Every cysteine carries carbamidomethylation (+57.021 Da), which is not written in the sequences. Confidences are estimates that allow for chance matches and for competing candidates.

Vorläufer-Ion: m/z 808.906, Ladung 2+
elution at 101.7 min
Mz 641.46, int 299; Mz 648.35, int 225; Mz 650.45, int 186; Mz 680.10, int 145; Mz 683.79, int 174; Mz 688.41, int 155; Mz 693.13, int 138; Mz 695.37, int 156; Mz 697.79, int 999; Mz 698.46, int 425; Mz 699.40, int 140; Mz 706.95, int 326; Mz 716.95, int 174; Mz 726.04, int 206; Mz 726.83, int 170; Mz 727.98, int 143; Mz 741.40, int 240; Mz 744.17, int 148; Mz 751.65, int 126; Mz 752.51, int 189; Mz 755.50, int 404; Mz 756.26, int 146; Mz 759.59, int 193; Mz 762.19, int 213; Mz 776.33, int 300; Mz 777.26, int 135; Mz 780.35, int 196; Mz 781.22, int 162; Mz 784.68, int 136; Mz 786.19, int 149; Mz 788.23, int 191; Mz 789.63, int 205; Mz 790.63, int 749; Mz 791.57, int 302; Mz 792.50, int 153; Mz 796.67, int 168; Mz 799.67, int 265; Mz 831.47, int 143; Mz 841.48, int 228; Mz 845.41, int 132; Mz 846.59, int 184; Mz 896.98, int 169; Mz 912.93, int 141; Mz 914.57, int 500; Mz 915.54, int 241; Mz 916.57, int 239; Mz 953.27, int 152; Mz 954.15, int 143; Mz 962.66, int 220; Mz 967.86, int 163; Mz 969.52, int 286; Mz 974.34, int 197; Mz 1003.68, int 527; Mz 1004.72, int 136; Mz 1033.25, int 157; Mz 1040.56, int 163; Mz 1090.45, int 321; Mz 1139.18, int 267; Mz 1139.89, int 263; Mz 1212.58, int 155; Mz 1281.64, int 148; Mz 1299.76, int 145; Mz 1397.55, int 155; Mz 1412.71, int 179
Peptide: ITLAQQWQAGDSIW, 90%
Backbone bonds with an ion: 7 of 13 | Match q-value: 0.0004 | Species: Escherichia coli | Measured neutral mass: 1615.797 Da | Stretches of unproven order: I1-Q5, Q6-W7, G10-D11
Peak labels:
Mz 641.46, int 299, id ?; Mz 648.35, int 225, id y6; Mz 650.45, int 186, id ?; Mz 680.10, int 145, id ?; Mz 683.79, int 174, id ?; Mz 688.41, int 155, id ?; Mz 693.13, int 138, id ?; Mz 695.37, int 156, id ?; Mz 697.79, int 999, id ?; Mz 698.46, int 425, id ?; Mz 699.40, int 140, id ?; Mz 706.95, int 326, id ?; Mz 716.95, int 174, id ?; Mz 726.04, int 206, id ?; Mz 726.83, int 170, id ?; Mz 727.98, int 143, id ?; Mz 741.40, int 240, id ?; Mz 744.17, int 148, id ?; Mz 751.65, int 126, id ?; Mz 752.51, int 189, id ?; Mz 755.50, int 404, id ?; Mz 756.26, int 146, id ?; Mz 759.59, int 193, id ?; Mz 762.19, int 213, id ?; Mz 776.33, int 300, id y7; Mz 777.26, int 135, id y7 isotope; Mz 780.35, int 196, id ?; Mz 781.22, int 162, id ?; Mz 784.68, int 136, id ?; Mz 786.19, int 149, id ?; Mz 788.23, int 191, id ?; Mz 789.63, int 205, id ?; Mz 790.63, int 749, id ?; Mz 791.57, int 302, id ?; Mz 792.50, int 153, id ?; Mz 796.67, int 168, id ?; Mz 799.67, int 265, id ?; Mz 831.47, int 143, id ?; Mz 841.48, int 228, id b7; Mz 845.41, int 132, id ?; Mz 846.59, int 184, id ?; Mz 896.98, int 169, id ?; Mz 912.93, int 141, id ?; Mz 914.57, int 500, id ?; Mz 915.54, int 241, id ?; Mz 916.57, int 239, id ?; Mz 953.27, int 152, id ?; Mz 954.15, int 143, id ?; Mz 962.66, int 220, id ?; Mz 967.86, int 163, id ?; Mz 969.52, int 286, id b8; Mz 974.34, int 197, id ?; Mz 1003.68, int 527, id ?; Mz 1004.72, int 136, id ?; Mz 1033.25, int 157, id ?; Mz 1040.56, int 163, id b9; Mz 1090.45, int 321, id y9; Mz 1139.18, int 267, id ?; Mz 1139.89, int 263, id ?; Mz 1212.58, int 155, id b11; Mz 1281.64, int 148, id b12-18; Mz 1299.76, int 145, id b12; Mz 1397.55, int 155, id ?; Mz 1412.71, int 179, id b13

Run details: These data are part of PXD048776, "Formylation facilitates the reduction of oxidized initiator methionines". The specimen is from Escherichia coli. Recorded for this sample: method: C18 nanoLC, Orbitrap Fusion Lumos, positive mode, DDA CID. Digestion was done with trypsin. Fragmentation technique: CID. The fragment scans are low resolution (about ±0.5 m/z).